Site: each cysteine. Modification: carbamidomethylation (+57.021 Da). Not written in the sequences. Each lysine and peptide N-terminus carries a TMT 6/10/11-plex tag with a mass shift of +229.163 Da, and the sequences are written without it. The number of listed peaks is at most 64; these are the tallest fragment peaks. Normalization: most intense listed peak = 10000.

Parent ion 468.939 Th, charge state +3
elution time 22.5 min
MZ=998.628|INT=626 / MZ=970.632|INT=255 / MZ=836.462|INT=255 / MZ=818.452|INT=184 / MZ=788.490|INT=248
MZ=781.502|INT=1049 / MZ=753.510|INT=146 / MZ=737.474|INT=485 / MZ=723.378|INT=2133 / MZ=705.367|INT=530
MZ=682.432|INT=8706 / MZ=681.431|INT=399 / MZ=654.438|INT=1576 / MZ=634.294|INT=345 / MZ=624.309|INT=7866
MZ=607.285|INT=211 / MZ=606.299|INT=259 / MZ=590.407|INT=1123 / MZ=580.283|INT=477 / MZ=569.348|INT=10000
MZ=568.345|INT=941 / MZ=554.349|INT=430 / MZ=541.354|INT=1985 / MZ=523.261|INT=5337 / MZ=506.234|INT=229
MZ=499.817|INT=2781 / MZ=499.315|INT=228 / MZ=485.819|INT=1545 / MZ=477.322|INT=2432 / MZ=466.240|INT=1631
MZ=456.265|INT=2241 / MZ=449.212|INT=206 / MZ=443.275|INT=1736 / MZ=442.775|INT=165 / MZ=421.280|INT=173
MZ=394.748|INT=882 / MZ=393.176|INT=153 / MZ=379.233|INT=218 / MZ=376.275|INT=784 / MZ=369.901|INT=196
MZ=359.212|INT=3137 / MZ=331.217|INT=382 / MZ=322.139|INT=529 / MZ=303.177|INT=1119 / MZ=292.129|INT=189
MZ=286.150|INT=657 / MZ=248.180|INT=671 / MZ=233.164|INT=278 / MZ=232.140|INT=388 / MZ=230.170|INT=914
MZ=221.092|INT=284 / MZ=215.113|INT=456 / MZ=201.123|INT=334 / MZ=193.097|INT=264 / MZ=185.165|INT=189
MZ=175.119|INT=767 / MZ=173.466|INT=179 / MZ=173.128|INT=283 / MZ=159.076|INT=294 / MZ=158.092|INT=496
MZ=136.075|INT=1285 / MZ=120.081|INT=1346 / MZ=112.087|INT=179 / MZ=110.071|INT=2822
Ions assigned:
175.119 → y1 +R
232.140 → y2 +G
303.177 → y3 +A
466.240 → y4 +Y
523.261 → y5 +G
624.309 → y6 +T
723.378 → y7 +V
836.462 → y8 +L
359.212 → b1 +E
456.265 → b2 +P
569.348 → b3 +L
682.432 → b4 +L
781.502 → b5 +V
158.092 → y1-NH3
215.113 → y2-NH3
286.150 → y3-NH3
449.212 → y4-NH3
506.234 → y5-NH3
606.299 → y6-H2O
607.285 → y6-NH3
705.367 → y7-H2O
818.452 → y8-H2O
331.217 → a1
541.354 → a3
654.438 → a4
753.510 → a5
159.076 → internal TG
173.128 → internal VT-CO
193.097 → internal GY-CO
201.123 → internal VT
221.092 → internal GY
292.129 → internal GYA
322.139 → internal TGY
393.176 → internal TGYA
112.087 → Imm-R-NH3
136.075 → Imm-Y
230.170 → intact tag
Candidate: EPLLVTGYAGR, 0.99
Modified residues: only the fixed ones | Formula: C61[13C]4H106N15[15N]O18 | Theoretical neutral mass: 1403.7976 Da | Explained intensity: 72% | Bonds covered: 10 of 10 | From protein: Putative thiamin pyrophosphate binding protein (CTHT_0021400, G0S3I7) | Protein positions: 329-339 | Organism: Chaetomium thermophilum | Order not shown by the fragments: none

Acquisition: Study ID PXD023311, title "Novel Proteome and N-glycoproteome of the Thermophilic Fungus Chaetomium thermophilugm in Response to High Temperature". Sample organism: Thermochaetoides thermophila. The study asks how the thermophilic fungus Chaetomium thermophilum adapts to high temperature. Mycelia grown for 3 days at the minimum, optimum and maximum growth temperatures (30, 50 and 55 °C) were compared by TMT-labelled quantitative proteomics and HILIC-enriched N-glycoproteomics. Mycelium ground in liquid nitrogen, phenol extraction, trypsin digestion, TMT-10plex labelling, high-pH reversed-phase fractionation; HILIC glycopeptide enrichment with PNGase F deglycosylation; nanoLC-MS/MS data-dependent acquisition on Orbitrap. Sample details: strain: CGMCC 3.17990; material: mycelium; medium: CCM medium; time: 3 days growth; temperature: 30, 50 and 55 °C mixed in one TMT set; fraction: 11. Protein digestion was performed with trypsin. The fragmentation method was HCD, and the measurements were made on Q Exactive Plus.